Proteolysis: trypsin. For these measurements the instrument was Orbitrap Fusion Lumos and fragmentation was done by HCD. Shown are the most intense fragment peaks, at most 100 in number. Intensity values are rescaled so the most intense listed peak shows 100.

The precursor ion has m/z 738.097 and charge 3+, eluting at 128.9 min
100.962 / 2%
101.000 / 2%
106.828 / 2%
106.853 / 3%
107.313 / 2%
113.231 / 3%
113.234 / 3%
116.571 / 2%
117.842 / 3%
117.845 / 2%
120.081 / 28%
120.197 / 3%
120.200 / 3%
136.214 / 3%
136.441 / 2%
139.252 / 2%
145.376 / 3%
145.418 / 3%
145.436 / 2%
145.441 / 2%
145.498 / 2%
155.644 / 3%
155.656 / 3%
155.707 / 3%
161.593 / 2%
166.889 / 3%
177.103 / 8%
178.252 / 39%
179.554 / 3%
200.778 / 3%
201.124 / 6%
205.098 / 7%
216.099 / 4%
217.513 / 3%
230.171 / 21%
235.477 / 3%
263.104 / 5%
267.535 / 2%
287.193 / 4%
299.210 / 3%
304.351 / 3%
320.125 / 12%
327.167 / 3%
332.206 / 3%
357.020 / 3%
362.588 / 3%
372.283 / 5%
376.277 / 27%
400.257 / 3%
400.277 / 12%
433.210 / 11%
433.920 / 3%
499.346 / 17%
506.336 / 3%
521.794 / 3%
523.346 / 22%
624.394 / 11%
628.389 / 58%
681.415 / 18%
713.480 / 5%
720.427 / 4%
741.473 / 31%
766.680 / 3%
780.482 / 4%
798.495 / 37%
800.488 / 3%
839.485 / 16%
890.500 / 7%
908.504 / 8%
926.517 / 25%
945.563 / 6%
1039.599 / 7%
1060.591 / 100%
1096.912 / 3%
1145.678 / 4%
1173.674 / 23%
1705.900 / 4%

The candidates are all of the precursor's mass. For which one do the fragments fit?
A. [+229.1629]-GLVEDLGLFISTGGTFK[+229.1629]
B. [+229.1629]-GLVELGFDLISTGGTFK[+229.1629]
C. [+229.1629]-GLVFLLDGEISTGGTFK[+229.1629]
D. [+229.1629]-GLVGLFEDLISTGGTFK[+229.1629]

B fits best. Matched b and y ions by option: 12 for A, 16 for B, 11 for C and 13 for D.

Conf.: very strong
Identified fragments: imm. F = 120.08, int(GF-CO) = 177.10, int(IS) = 201.12, int(GF) = 205.10, int(TGG) = 216.10, tag ion = 230.17, int(FD) = 263.10, b1 = 287.19, int(GFD) = 320.13, y4-H2O++ = 332.21, a2 = 372.28, y1 = 376.28, b2 = 400.28, int(LGFD) = 433.21, b3 = 499.35, y2 = 523.35, y3 = 624.39, b4 = 628.39, y4 = 681.42, a5 = 713.48, y5-H2O = 720.43, b5 = 741.47, b6-H2O = 780.48, b6 = 798.50, y6 = 839.49, y7-H2O = 908.50, y7 = 926.52, b7 = 945.56, y8 = 1039.60, b8 = 1060.59, a9 = 1145.68, b9 = 1173.67